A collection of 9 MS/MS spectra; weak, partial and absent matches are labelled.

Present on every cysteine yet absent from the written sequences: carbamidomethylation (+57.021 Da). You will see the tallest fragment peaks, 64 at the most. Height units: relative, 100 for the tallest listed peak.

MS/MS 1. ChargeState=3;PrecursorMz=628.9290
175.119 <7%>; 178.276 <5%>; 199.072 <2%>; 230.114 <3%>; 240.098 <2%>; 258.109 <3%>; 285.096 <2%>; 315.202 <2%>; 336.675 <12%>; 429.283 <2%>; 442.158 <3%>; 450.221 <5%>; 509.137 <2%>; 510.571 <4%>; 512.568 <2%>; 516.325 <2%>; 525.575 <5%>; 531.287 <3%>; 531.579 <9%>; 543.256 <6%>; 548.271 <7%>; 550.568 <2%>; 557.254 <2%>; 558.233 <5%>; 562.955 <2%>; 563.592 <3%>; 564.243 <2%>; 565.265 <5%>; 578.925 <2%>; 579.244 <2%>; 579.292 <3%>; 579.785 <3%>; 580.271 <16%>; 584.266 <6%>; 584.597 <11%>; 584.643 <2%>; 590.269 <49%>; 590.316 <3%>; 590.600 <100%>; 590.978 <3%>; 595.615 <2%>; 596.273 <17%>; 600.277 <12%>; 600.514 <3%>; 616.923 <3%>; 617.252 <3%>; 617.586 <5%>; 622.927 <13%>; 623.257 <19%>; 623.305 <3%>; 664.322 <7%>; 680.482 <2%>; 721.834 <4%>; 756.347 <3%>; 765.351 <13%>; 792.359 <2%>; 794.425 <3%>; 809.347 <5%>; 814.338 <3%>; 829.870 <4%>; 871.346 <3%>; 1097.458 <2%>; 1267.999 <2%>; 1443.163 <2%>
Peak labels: 175.119 y1 | 230.114 a2 | 240.098 b2-H2O | 258.109 b2 | 336.675 y5++ | 442.158 b4-H2O | 450.221 y8-H3PO4++ | 543.256 y10-H3PO4++ | 558.233 b11-H3PO4++ | 596.273 p-H3PO4+++ | 600.277 y11-H3PO4++ | 622.927 p-H2O+++ | 623.257 p-NH3+++ | 664.322 y12-H3PO4++ | 721.834 y13-H3PO4++ | 765.351 y14-H3PO4++ | 814.338 y14++ | 829.870 y15-H3PO4++ | 871.346 b8-NH3
Putative IDs:
1. QESDKNGESAS[Phospho]PERDR 0.80
2. QESDKNGES[Phospho]ASPERDR 0.20
Positional isomers that this scan does not fully resolve.

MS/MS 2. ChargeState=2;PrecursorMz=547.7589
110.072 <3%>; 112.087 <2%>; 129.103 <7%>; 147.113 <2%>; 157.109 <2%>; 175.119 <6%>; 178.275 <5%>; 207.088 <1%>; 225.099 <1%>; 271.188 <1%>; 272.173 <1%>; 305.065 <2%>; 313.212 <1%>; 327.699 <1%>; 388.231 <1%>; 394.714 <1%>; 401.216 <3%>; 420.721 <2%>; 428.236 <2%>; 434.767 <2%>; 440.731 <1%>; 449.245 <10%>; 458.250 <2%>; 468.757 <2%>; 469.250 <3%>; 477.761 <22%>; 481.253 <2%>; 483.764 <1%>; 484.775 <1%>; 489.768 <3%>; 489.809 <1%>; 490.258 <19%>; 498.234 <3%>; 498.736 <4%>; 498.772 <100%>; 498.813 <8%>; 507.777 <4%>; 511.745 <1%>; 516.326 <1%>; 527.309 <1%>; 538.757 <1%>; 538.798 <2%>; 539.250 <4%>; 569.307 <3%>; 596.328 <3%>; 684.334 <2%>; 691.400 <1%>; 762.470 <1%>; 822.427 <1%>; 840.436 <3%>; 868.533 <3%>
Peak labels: 112.087 R-NH3 immonium | 157.109 y1-H2O | 175.119 y1 | 313.212 b2 | 401.216 y3 | 420.721 y7-H3PO4++ | 428.236 b3 | 498.772 p-H3PO4++ | 527.309 b4 | 538.757 p-H2O++ | 539.250 p-NH3++ | 569.307 y5-H3PO4 | 596.328 b5-H3PO4 | 684.334 y6-H3PO4 | 822.427 b7-H3PO4 | 840.436 y7-H3PO4
Putative IDs:
1. RRDVS[Phospho]PER 0.99
Precursor mass error: +0.3 ppm; Share of listed intensity explained: 53%; Order taken from the database: P6-E7

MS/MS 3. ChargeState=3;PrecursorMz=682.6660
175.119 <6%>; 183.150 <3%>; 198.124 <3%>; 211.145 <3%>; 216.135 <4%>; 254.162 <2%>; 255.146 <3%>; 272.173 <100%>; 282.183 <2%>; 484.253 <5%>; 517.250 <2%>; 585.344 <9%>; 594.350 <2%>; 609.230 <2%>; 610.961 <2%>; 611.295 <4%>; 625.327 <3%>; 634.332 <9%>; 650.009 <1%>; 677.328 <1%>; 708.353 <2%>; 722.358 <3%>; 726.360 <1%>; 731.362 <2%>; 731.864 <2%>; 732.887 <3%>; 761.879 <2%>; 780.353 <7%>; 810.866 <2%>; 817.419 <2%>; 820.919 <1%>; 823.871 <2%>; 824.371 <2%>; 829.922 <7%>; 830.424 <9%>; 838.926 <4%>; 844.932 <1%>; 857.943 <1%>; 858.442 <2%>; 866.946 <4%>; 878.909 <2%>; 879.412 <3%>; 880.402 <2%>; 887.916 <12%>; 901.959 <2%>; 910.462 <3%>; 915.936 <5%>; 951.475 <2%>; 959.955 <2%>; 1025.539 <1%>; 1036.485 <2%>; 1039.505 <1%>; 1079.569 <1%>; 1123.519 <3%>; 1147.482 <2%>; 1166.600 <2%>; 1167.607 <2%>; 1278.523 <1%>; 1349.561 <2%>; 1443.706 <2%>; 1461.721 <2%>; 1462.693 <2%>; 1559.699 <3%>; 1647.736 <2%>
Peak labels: 175.119 y1 | 183.150 internal-PL-CO | 198.124 b2-H2O | 211.145 internal-PL | 216.135 b2 | 254.162 y2-H2O | 255.146 y2-NH3 | 272.173 y2 | 282.183 internal-PLA | 484.253 y4 | 610.961 y17+++ | 611.295 y17+++ isotope | 650.009 p-H3PO4+++ | 726.360 y14-H3PO4++ | 732.887 b15-H3PO4++ | 761.879 y15-H3PO4++ | 810.866 y15++ | 838.926 b17-H3PO4++ | 866.946 y17-H3PO4++ | 878.909 b17-H2O++ | 879.412 b17-H2O++ isotope | 880.402 y7 | 887.916 b17++ | 910.462 y18-H3PO4++ | 915.936 y17++ | 1025.539 y10-H3PO4 | 1036.485 y9 | 1123.519 y10 | 1166.600 b12 | 1167.607 b12 isotope
Putative IDs:
1. KSPLAMSHASGVKTS[Phospho]PDPR 0.90
2. KSPLAMSHASGVKT[Phospho]SPDPR 0.10
Positional isomers that this scan does not fully resolve.
Precursor mass error: -0.2 ppm; Share of listed intensity explained: 67%; Order taken from the database: K1-S2, P3-L4, A5-A9, G11-V12, K13-S15, P16-D17

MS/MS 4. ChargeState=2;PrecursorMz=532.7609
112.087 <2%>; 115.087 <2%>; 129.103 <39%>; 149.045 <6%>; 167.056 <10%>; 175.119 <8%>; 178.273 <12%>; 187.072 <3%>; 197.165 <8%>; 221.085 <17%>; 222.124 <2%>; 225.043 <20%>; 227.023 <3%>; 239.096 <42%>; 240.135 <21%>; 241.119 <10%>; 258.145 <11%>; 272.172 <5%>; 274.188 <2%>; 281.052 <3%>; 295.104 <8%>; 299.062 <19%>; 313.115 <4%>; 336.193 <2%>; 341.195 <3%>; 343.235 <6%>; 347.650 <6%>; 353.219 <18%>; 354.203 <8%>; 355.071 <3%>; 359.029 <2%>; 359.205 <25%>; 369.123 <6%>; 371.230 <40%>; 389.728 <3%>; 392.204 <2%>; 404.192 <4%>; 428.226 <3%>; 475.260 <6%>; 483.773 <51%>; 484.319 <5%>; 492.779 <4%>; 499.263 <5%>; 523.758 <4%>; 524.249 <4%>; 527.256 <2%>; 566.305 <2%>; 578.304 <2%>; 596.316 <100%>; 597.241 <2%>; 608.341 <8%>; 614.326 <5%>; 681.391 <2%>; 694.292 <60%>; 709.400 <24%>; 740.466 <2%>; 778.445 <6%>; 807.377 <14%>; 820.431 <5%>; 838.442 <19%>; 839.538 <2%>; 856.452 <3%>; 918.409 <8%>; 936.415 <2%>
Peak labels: 112.087 R-NH3 immonium | 175.119 y1 | 240.135 b2-H2O | 241.119 b2-NH3 | 258.145 b2 | 341.195 y3-H2O | 343.235 a3 | 347.650 y6++ | 353.219 b3-H2O | 354.203 b3-NH3 | 359.205 y3 | 371.230 b3 | 404.192 y7++ | 428.226 y4-H3PO4 | 483.773 p-H3PO4++ | 499.263 y5-H3PO4 | 523.758 p-H2O++ | 524.249 p-NH3++ | 596.316 y6-H3PO4 | 597.241 y5 | 608.341 b6-H3PO4 | 694.292 y6 | 709.400 y7-H3PO4 | 807.377 y7 | 838.442 y8-H3PO4 | 918.409 y8-H2O | 936.415 y8
Putative IDs:
1. KEIPAS[Phospho]PSR 0.98
Precursor mass error: +0.9 ppm; Share of listed intensity explained: 63%; Order taken from the database: A5-S6, P7-S8

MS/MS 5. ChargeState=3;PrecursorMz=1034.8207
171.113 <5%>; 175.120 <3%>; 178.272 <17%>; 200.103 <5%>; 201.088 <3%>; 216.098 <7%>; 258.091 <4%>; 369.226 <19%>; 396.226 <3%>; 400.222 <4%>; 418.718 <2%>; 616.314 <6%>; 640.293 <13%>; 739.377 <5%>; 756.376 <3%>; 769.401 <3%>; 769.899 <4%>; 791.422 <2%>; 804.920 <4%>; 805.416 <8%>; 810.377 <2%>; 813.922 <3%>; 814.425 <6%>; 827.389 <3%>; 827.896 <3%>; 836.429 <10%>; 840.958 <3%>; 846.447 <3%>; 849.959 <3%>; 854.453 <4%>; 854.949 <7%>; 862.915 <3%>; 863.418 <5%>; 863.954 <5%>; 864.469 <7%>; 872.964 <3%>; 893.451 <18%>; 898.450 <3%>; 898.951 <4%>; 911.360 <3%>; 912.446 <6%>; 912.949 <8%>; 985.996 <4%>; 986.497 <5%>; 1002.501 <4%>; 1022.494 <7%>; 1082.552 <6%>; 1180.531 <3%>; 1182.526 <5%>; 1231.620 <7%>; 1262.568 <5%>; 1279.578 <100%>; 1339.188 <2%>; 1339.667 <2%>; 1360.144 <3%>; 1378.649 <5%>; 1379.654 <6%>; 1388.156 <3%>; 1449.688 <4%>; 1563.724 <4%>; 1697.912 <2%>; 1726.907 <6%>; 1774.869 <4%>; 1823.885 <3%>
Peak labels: -
Putative IDs: no peptide assigned

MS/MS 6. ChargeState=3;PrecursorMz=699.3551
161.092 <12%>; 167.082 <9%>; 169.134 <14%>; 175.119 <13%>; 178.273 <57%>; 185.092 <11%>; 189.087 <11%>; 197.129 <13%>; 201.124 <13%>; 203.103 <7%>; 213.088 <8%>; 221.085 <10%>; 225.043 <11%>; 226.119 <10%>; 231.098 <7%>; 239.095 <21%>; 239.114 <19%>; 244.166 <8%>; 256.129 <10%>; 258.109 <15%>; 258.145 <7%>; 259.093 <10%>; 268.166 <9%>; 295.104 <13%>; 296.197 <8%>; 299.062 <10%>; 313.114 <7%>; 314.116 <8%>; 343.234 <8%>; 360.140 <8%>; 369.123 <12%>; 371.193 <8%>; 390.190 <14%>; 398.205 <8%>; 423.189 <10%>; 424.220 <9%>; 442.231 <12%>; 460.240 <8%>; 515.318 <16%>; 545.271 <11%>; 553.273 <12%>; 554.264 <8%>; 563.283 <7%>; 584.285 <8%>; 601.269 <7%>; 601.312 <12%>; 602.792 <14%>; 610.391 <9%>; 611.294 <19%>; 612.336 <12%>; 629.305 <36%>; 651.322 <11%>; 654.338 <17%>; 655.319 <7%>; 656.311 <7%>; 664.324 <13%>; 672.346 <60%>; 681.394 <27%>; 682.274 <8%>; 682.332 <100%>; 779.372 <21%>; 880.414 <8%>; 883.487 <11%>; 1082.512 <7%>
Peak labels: -
Putative IDs: unknown

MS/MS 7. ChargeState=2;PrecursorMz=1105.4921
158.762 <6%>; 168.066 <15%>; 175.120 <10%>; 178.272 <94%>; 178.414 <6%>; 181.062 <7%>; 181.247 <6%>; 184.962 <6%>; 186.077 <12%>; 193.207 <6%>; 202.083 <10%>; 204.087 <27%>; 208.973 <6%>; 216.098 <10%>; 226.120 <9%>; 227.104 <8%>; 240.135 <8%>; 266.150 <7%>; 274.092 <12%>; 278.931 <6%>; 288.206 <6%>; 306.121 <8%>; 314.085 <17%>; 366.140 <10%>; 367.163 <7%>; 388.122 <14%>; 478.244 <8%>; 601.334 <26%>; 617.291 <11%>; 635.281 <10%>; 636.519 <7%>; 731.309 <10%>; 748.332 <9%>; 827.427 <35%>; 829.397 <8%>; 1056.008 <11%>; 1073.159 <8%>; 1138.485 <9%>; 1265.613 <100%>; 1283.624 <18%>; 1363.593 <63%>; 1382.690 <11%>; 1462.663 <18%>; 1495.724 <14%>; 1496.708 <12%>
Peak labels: 175.120 y1 | 202.083 b2 | 216.098 internal-SQ | 226.120 internal-PQ | 227.104 internal-PE | 288.206 y2 | 601.334 y5 | 617.291 b6 | 731.309 b7-NH3 | 748.332 b7 | 827.427 y7 | 829.397 b8-H2O | 1138.485 y10 | 1265.613 y12-H3PO4 | 1363.593 y12 | 1462.663 y13 | 1495.724 y14-H3PO4 | 1496.708 y14-H3PO4 isotope
Putative IDs:
1. NSSQSLMVPQSGS[Phospho]PEPESIR 0.90
2. NSSQSLMVPQS[Phospho]GSPEPESIR 0.10
Positional isomers that this scan does not fully resolve.
Precursor mass error: -1.2 ppm; Share of listed intensity explained: 51%; Order taken from the database: N1-S2, S3-L6, P9-Q10, S11-S13, P14-E15, P16-S18

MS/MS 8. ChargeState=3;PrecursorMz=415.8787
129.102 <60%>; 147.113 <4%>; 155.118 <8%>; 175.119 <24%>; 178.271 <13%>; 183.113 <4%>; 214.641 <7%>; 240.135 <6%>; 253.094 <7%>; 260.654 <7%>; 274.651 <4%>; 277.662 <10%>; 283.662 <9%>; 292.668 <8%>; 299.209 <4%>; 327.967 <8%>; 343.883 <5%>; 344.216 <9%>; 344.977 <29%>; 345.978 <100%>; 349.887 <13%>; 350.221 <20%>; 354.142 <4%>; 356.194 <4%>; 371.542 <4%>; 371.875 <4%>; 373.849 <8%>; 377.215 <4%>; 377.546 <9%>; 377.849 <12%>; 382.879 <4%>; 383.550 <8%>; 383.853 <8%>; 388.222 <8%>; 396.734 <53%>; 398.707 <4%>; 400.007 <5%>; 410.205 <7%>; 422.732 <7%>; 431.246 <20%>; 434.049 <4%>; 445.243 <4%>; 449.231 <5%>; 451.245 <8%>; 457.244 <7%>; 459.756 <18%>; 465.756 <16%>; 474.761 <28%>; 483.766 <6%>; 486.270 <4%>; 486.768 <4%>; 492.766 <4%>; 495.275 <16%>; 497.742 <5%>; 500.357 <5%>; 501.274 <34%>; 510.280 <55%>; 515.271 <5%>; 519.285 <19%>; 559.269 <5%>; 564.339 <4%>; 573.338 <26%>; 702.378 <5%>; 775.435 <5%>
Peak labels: 175.119 y1 | 183.113 b2-NH3 | 356.194 b4-H3PO4 | 388.222 y6-NH3++ | 396.734 y6++ | 410.205 p-NH3+++ | 431.246 y7-H3PO4++ | 451.245 y3-NH3 | 474.761 y8-H3PO4++ | 510.280 y9-H3PO4++ | 559.269 y9++ | 564.339 y4-NH3 | 775.435 y6-NH3
Putative IDs:
1. KASS[Phospho]PNLHRR 0.95
Precursor mass error: +0.3 ppm; Share of listed intensity explained: 27%; Order taken from the database: A2-S4, P5-R9

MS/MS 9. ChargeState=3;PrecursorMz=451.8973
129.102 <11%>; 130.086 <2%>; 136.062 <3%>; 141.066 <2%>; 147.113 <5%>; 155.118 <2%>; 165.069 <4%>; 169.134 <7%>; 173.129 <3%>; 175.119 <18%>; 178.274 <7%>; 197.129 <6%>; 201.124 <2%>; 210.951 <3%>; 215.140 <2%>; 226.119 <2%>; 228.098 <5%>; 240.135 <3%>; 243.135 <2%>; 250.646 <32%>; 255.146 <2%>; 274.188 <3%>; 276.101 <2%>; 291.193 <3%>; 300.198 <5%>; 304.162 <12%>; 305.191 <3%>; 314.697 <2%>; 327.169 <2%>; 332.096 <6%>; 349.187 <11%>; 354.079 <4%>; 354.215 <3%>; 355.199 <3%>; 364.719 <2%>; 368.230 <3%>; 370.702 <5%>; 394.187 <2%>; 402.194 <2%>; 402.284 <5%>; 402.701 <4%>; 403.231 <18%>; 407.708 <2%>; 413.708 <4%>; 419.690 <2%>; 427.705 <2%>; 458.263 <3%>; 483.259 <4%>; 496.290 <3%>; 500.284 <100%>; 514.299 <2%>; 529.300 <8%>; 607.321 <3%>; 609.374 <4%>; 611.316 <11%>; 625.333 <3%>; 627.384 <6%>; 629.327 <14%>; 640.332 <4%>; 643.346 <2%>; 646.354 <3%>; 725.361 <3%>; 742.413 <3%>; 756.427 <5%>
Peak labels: 129.102 b2++ | 169.134 internal-PV-CO | 173.129 internal-SL-CO | 175.119 y1 | 197.129 internal-PV | 201.124 internal-SL | 215.140 internal-LE-CO | 243.135 internal-LE | 250.646 y4++ | 304.162 y2 | 403.231 y3 | 427.705 b7++ | 483.259 y4-NH3 | 500.284 y4 | 514.299 b5-H3PO4 | 611.316 y5-H2O | 627.384 b6-H3PO4 | 629.327 y5 | 725.361 b6 | 742.413 y6 | 756.427 b7-H3PO4
Putative IDs:
1. KKS[Phospho]TSLEPVER 0.45
2. KKSTS[Phospho]LEPVER 0.25
3. KKST[Phospho]SLEPVER 0.25
Positional isomers that this scan does not fully resolve.

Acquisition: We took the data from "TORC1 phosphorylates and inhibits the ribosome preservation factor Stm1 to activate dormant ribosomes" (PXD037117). Organisms in this study: Saccharomyces cerevisiae and Homo sapiens. The instrument was Orbitrap Fusion Lumos.